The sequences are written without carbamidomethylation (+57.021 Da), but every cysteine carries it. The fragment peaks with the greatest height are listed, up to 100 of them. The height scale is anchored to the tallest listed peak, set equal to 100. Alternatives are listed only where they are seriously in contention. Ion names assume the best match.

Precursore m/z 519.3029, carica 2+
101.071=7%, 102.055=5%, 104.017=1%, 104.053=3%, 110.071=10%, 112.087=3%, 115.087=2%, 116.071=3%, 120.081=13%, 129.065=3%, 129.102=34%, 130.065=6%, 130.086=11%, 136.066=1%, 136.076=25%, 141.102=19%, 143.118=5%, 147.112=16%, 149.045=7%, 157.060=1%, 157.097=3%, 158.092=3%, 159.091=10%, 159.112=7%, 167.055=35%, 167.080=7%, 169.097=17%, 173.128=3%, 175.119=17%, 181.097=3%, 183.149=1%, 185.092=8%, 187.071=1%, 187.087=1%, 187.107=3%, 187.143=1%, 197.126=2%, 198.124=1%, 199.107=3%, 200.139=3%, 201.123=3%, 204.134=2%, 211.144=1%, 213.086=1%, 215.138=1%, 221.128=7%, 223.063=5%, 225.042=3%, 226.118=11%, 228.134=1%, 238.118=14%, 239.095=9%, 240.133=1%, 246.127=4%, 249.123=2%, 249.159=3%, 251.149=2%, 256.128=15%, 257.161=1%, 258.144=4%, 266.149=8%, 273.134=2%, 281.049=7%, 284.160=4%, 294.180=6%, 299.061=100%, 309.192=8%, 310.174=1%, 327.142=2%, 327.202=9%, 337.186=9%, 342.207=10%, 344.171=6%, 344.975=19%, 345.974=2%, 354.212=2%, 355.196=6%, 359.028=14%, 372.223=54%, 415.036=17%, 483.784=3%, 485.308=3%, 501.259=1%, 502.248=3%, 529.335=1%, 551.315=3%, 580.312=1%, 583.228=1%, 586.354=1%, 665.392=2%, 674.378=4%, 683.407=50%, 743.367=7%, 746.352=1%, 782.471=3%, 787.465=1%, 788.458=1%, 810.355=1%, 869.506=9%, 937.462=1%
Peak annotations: 147.11: y_1, 372.22: y_3, 485.31: y_4, 586.35: y_5, 683.41: y_6, 342.21: y_6++, 782.47: y_7, 869.51: y_8, 483.78: y_9++, 169.10: b_2, 256.13: b_3, 355.20: b_4, 129.10: y_1-H2O, 130.09: y_1-NH3, 257.16: y_2-H2O, 258.14: y_2-NH3, 354.21: y_3-H2O, 665.39: y_6-H2O, 238.12: b_3-H2O, 337.19: b_4-H2O, 141.10: a_2, 228.13: a_3, 327.20: a_4, 266.15: int. PSV-H2O, 284.16: int. PSV, 101.07: imm Q
Possible identities: {"APSVPTIPQK": 0.99}
Elemental formula: C47H80N12O14 | Monoisotopic mass: 1036.5917 Da | Mass error: -0.4 ppm | Share of listed intensity explained: 40% | Cleavages seen: 8 of 9 | Source protein: Golgi-associated RAB2 interactor protein 5B (GARIN5B, Q8N5Q1) | Residues: 509-518 | Organism: Homo sapiens | Stretches of unproven order: P8-Q9

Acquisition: Sampled organism(s): Homo sapiens. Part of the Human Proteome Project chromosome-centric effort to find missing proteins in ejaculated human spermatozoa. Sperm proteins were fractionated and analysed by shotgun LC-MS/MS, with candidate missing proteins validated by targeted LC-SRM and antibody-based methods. Sample conditions: material: ejaculated spermatozoa. Proteolytic enzyme: trypsin. Acquired with HCD fragmentation.